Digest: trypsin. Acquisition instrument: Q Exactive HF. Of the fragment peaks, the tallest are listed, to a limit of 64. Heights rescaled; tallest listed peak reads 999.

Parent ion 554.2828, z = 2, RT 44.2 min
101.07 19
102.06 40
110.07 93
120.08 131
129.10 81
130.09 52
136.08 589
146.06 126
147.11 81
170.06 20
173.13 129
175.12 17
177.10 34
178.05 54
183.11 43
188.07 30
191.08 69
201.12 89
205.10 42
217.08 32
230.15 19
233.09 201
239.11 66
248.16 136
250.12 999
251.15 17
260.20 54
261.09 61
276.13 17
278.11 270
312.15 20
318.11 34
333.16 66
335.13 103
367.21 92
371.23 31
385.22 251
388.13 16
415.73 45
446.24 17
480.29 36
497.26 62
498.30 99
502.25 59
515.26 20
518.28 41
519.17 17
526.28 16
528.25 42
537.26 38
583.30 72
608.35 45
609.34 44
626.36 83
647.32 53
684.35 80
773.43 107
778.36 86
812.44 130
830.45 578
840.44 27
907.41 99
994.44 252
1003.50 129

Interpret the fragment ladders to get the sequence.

Precursor m/z 554.2828 at 2+ works out to 1106.551 Da neutral mass.

The y series goes from the C-terminus, and its starting value is water plus a proton (19.018):
y1 147.11: +128.09 = K
y2 248.16: +101.05 = T
y3 385.22: +137.06 = H
y4 498.30: +113.08 = L/I
y5 626.36: +128.06 = Q
y6 773.43: +147.07 = F
y7 830.45: +57.02 = G
Gap from the last y ion to MH+: 277.11 = maybe N + Y; order not shown

For the b series, read from the N-terminus and start from a proton (1.007):
b2 278.11: +277.10 = maybe N + Y; order not shown
b3 335.13: +57.02 = G

These steps get as far as [277.10]GFQLHTK, leaving the gaps open. Read L as L or I.

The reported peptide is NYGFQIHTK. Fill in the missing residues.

277.10: NY, 277.106 by calculation
The whole peptide comes to 1106.551 Da, against 1106.551 measured.

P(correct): 99%
What each peak is: {"147.11": "y1", "248.16": "y2", "385.22": "y3", "498.30": "y4", "626.36": "y5", "773.43": "y6", "830.45": "y7", "415.73": "y7²⁺", "497.26": "y8²⁺", "278.11": "b2", "335.13": "b3", "129.10": "y1-H2O", "130.09": "y1-NH3", "230.15": "y2-H2O", "367.21": "y3-H2O", "480.29": "y4-H2O", "608.35": "y5-H2O", "609.34": "y5-NH3", "812.44": "y7-H2O", "261.09": "b2-NH3", "318.11": "b3-NH3", "250.12": "a2", "177.10": "internal-GF-CO", "205.10": "internal-GF", "239.11": "internal-HT", "251.15": "internal-IH", "276.13": "internal-FQ", "333.16": "internal-GFQ", "446.24": "internal-GFQI", "526.28": "internal-FQIH", "101.07": "imm Q", "110.07": "imm H", "120.08": "imm F", "136.08": "imm Y"}
Probably mixed in: ISEMEEELK, charge 2, m/z 554.27; its peaks: b2 201.12, y2 260.20, y4 518.28, y5 647.32, y6 778.36, y7 907.41, y8 994.44